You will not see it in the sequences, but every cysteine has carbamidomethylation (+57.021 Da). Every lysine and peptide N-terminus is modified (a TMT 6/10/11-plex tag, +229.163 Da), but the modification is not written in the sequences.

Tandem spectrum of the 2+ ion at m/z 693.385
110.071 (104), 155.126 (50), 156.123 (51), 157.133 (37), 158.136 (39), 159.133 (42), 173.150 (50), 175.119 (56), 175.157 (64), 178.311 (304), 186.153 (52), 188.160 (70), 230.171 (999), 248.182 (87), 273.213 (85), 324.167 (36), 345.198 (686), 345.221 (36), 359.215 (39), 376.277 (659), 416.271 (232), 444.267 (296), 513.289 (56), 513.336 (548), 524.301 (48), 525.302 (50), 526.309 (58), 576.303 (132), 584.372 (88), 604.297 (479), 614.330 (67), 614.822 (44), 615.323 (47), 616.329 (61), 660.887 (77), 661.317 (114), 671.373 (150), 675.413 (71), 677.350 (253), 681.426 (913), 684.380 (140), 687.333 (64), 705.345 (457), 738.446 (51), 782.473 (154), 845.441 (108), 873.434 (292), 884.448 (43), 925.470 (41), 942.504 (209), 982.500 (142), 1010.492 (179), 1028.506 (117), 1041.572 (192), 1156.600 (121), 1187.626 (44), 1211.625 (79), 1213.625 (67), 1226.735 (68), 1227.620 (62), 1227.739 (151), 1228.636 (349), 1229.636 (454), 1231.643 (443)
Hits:
1) DVCTPAHK: 0.99
Mods: only the fixed ones
Backbone bonds with an ion: 7 of 7
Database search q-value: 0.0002
Measured neutral mass: 1384.755 Da
Peaks accounted for:
110.071  immonium H
230.171  intact tag
345.198  b1
376.277  y1
416.271  a2
444.267  b2
513.336  y2
576.303  a3
584.372  y3
604.297  b3
677.350  a4
681.426  y4
684.380  p-18(2+)
687.333  b4-18
705.345  b4
782.473  y5
845.441  a6
873.434  b6
925.470  y6-17
942.504  y6
982.500  a7
1010.492  b7
1041.572  y7

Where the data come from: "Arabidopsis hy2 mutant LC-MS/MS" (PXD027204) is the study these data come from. Derived from Arabidopsis thaliana. Sample details: strain: Col-4; material: seedlings; genotype: wild type; medium: half-strength Murashige and Skoog, 1% sucrose, agar; fraction: 5. For digestion, trypsin was used. These are HCD spectra acquired on Orbitrap Fusion Lumos.